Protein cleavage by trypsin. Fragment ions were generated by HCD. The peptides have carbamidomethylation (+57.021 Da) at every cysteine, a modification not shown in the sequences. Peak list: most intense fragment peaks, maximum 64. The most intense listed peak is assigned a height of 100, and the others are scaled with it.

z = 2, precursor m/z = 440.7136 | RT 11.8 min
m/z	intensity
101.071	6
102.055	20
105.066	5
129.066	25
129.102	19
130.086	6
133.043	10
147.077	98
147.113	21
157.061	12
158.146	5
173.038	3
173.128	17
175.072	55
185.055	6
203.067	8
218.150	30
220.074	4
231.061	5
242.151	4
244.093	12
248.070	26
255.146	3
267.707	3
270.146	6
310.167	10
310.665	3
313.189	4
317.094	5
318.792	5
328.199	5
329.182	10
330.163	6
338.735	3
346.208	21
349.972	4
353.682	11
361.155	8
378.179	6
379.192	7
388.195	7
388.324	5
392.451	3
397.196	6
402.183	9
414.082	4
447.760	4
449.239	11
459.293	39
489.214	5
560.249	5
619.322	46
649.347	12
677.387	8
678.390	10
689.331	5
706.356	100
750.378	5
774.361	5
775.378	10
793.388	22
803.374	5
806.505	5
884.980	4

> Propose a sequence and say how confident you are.
SSSCLQAK, very strong

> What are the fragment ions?
101.071: imm Q | 129.102: y1-18 | 130.086: y1-17 | 133.043: imm C(cam) | 147.077: a2 | 147.113: y1 | 157.061: b2-18 | 175.072: b2 | 218.150: y2 | 220.074: internal-SC-28 | 242.151: internal-LQ | 244.093: b3-18 | 248.070: internal-SC | 310.167: y5(2+) | 313.189: internal-LQA | 328.199: y3-18 | 329.182: y3-17 | 346.208: y3 | 353.682: y6(2+) | 361.155: internal-SCL | 388.195: y7-18(2+) | 397.196: y7(2+) | 402.183: internal-CLQ | 459.293: y4 | 489.214: internal-SCLQ | 619.322: y5 | 689.331: y6-17 | 706.356: y6 | 775.378: y7-18 | 793.388: y7

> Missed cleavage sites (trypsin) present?
None were missed.

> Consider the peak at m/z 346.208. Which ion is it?
The ion y3 gives the peak at m/z 346.208; it corresponds to the last 3 residues (QAK), charge 1+.

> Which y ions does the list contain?
y1, y2, y3, y4, y5, y6 and y7.